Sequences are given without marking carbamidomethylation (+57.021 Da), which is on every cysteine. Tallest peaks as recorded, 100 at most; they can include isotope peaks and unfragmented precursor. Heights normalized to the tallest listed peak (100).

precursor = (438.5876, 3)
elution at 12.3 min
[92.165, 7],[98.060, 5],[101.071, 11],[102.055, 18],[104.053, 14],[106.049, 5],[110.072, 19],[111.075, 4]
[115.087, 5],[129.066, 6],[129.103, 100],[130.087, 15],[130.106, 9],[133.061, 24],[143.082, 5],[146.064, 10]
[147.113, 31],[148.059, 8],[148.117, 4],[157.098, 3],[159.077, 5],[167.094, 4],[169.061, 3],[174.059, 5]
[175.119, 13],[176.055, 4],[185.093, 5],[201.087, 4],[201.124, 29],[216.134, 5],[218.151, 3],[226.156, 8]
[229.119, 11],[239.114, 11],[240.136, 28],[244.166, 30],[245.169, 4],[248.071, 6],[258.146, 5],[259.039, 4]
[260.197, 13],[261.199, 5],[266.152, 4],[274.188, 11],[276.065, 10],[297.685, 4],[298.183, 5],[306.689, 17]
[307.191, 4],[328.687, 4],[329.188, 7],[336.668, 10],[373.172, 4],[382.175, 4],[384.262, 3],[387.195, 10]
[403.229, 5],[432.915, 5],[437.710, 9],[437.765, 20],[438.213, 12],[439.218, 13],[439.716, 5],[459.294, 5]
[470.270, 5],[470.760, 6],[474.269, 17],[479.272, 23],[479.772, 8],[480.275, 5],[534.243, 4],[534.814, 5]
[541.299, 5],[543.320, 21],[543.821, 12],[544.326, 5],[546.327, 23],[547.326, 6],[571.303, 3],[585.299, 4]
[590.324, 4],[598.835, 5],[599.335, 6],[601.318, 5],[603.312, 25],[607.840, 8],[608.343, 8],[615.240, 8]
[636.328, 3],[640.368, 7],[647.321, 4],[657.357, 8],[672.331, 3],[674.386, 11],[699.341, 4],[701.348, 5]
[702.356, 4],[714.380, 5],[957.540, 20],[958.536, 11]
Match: VEKPSVQSSKPK
ID confidence: secure
Elemental formula: C57H100N16O19; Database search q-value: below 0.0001; Organism: Mus musculus
Matched peaks:
ion	m/z
y1	147.113
y2	244.166
y4	459.294
y5	546.327
y6	674.386
y9	957.540
y9^2	479.272
y10^2	543.320
y11^2	607.840
b2	229.119
b5	541.299
b6	640.368
y1-18	129.103
y1-17	130.087
y2-18	226.156
y6-17	657.357
y6-18^2	328.687
y9-18^2	470.270
y9-17^2	470.760
y11-18^2	598.835
a2	201.124
prec-17^3	432.915
imm. Q	101.071
imm. E	102.055
y1-18 M+1	130.106
y1 M+1	148.117
y2 M+1	245.169
y9^2 M+1	479.772
y9^2 M+2	480.275
y10^2 M+1	543.821
y10^2 M+2	544.326
y5 M+1	547.326
y11-18^2 M+1	599.335
y11^2 M+1	608.343
y9 M+1	958.536

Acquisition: organism=Mus musculus. Experimental condition: material: brain tryptic digest; dose: 100 ng peptide injected. The proteins were cleaved with trypsin. Recorded with HCD fragmentation (instrument: Q Exactive).